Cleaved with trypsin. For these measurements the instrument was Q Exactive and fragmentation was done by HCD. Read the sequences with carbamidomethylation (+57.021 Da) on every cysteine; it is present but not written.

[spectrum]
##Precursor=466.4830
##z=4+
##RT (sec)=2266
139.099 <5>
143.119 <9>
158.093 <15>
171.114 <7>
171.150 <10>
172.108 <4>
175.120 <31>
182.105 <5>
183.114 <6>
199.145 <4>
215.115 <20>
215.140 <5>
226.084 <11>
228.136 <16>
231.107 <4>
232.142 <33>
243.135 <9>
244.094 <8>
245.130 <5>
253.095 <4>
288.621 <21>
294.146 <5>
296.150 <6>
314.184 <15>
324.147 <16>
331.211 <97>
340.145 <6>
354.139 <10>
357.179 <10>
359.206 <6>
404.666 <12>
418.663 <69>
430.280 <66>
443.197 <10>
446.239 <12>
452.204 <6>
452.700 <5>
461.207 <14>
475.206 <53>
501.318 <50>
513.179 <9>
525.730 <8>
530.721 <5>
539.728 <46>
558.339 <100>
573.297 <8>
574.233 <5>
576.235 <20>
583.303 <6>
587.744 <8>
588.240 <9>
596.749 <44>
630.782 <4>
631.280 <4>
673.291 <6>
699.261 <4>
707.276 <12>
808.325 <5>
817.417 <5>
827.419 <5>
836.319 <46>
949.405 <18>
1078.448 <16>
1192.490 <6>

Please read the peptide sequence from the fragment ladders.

Taking the precursor at m/z 466.4830 with its charge of 4+, we get a neutral mass of 1861.903 Da.

y series read C-terminus first; origin at water plus a proton (19.018):
y1 175.120: +156.102 = R
y2 232.142: +57.022 = G
y3 331.211: +99.069 = V
y4 430.280: +99.069 = V
y5 501.318: +71.038 = A
y6 558.339: +57.021 = G
What is left from the last y ion to MH+: 1304.57 = an open gap

The b series goes from the N-terminus, and its starting value is a proton (1.007):
b2 324.147: +323.140 = possibly H + W
b3 461.207: +137.060 = H
b4 576.235: +115.028 = D
b5 707.276: +131.041 = M
b6 836.319: +129.043 = E
b7 949.405: +113.086 = L/I
b8 1078.448: +129.043 = perhaps E
b9 1192.490: +114.042 = N

From b 1192.490, y 558.339 and the neutral mass: 113.09 = L/I

Sequence with mass gaps: [323.140 Da]HDMEL[129.043 Da]NLGAVVGR. I and L are not distinguished.

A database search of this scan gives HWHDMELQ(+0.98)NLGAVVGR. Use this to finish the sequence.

HW accounts for the 323.140 gap (calc. 323.138).
Q(+0.98) accounts for the 129.043 gap (calc. 129.043).
Calculated mass 1861.889 Da; observed 1861.903 Da.

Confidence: 0.98
Annotated peaks:
- 558.339: y6
- 331.211: y3
- 418.663: b6^2+
- 430.280: y4
- 475.206: b7^2+
- 501.318: y5
- 836.319: b6
- 539.728: b8^2+
- 596.749: b9^2+
- 232.142: y2
- 175.120: y1
- 288.621: b4^2+
- 215.115: y2-NH3
- 576.235: b4
- 949.405: b7
- 324.147: b2
- 1078.448: b8
- 228.136: internal NL
- 158.093: y1-NH3
- 314.184: y3-NH3
- 461.207: b3
- 707.276: b5
- 443.197: b3-H2O
- 354.139: b5^2+
- 357.179: internal LQ(+0.98)N
- 171.150: internal VV-CO
- 588.240: b9-NH3^2+
- 513.179: internal HDME
- 143.119: internal LG-CO
- 243.135: internal EL
- 587.744: b9-H2O^2+
- 244.094: internal Q(+0.98)N
- 171.114: internal LG
- 1192.490: b9
- 296.150: a2
- 673.291: b11-NH3^2+
- 215.140: internal EL-CO
- 808.325: a6
- 530.721: b8-H2O^2+
- 253.095: internal HD
- 199.145: internal VV
- 231.107: b3^2+